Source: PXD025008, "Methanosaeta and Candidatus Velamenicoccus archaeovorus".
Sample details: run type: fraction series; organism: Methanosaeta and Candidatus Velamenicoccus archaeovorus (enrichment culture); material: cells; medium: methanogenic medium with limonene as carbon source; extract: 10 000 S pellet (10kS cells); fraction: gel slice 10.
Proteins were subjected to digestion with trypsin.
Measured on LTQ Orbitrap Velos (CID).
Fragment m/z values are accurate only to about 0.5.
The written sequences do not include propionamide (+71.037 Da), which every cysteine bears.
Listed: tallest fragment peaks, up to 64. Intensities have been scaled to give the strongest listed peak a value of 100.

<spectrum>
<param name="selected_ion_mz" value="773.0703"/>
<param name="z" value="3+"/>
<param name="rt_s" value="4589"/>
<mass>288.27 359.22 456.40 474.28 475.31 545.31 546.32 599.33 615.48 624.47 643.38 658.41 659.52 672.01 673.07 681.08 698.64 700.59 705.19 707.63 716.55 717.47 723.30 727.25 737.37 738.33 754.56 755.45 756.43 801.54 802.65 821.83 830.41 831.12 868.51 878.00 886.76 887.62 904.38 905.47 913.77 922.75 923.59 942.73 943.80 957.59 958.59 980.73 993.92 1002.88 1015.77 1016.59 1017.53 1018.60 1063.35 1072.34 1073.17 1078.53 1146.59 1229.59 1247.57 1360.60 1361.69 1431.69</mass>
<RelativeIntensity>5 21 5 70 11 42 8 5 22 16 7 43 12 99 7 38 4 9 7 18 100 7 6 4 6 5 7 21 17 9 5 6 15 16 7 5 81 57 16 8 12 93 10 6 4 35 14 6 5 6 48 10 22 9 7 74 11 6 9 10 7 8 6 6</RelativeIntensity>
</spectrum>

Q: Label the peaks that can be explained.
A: 288.27 y2 +LR, 359.22 y3 +A, 474.28 y4 +D, 545.31 y5 +A, 658.41 y6 +I, 957.59 y9 +ALD, 705.19 b6, 904.38 b8 +AQ, 1017.53 b9 +I, 1146.59 b10 +E, 1247.57 b11 +T, 624.47 b11 2+, 1360.60 b12 +L, 681.08 b12 2+, 1431.69 b13 +A, 716.55 b13 2+, 830.41 b15 2+ +LD, 922.75 b17 2+ +IA, 1015.77 b19 2+ +DA, 1072.34 b20 2+ +L, 755.45 y7-H2O, 868.51 y8-H2O, 1229.59 b11-H2O, 615.48 b11-H2O 2+, 672.01 b12-H2O 2+, 878.00 b16-H2O 2+, 913.77 b17-H2O 2+, 707.63 y13 2+ or b13-H2O 2+, 886.76 b16 2+ or y8, 475.31 y4 isotope, 546.32 y5 isotope, 659.52 y6 isotope, 905.47 b8 isotope, 958.59 y9 isotope, 1018.60 b9 isotope, 1361.69 b12 isotope

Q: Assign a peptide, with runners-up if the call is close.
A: SLIM(+15.99)EDAQIETLALDIADALR (confidence 99%)

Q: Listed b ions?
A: b6, b8, b9, b10, b11, b12, b13, b15, b17, b19 and b20.